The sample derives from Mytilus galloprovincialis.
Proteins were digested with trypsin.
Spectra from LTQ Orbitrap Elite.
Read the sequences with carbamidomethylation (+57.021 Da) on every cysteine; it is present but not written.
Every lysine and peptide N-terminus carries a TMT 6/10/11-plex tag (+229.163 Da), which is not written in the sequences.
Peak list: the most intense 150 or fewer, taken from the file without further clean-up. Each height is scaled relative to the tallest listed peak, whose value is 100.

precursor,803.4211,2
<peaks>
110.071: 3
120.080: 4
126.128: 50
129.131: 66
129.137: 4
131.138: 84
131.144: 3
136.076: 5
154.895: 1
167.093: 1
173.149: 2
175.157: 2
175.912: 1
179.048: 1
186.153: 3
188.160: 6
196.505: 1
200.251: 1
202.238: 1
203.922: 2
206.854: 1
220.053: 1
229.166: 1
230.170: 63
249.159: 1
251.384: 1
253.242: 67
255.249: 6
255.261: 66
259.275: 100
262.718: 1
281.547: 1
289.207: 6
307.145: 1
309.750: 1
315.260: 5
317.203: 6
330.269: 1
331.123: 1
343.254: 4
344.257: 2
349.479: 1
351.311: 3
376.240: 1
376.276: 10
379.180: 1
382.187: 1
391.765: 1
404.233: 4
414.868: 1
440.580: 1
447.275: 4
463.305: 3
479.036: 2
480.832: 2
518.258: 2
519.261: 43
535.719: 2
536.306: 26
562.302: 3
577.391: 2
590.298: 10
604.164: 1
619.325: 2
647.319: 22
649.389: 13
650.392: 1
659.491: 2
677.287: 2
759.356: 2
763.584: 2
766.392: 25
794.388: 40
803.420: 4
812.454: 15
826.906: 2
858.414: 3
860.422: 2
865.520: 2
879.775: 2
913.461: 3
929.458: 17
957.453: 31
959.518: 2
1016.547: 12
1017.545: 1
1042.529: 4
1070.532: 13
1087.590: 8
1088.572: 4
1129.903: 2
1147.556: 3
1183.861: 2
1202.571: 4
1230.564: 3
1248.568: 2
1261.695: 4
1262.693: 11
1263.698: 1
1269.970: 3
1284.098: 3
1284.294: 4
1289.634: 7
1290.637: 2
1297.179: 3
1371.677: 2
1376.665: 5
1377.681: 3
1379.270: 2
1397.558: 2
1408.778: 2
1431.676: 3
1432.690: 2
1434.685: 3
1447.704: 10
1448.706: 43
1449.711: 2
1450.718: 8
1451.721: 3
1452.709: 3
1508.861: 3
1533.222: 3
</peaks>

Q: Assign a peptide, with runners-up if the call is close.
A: SSDAGFYICK (0.99)

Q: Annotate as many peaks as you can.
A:
* 120.080 = imm F
* 126.128 = reporter ion
* 129.131 = reporter ion
* 129.137 = reporter ion
* 131.138 = reporter ion
* 131.144 = reporter ion
* 136.076 = imm Y
* 230.170 = tag ion
* 289.207 = a1
* 317.203 = b1
* 331.123 = SDAG internal
* 376.240 = a2
* 376.276 = y1
* 404.233 = b2
* 519.261 = b3
* 536.306 = y2
* 562.302 = a4
* 590.298 = b4
* 619.325 = a5
* 647.319 = b5
* 649.389 = y3
* 650.392 = y3 13C
* 766.392 = a6
* 794.388 = b6
* 803.420 = precursor++
* 812.454 = y4
* 929.458 = a7
* 957.453 = b7
* 959.518 = y5
* 1016.547 = y6
* 1017.545 = y6 13C
* 1070.532 = b8
* 1087.590 = y7
* 1202.571 = a9
* 1230.564 = b9
* 1289.634 = y9
* 1290.637 = y9 13C

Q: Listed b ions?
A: b1, b2, b3, b4, b5, b6, b7, b8 and b9.

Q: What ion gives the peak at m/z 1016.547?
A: m/z 1016.547 is y6: the last 6 residues (GFYICK), charge 1+.

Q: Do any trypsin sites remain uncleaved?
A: No missed sites.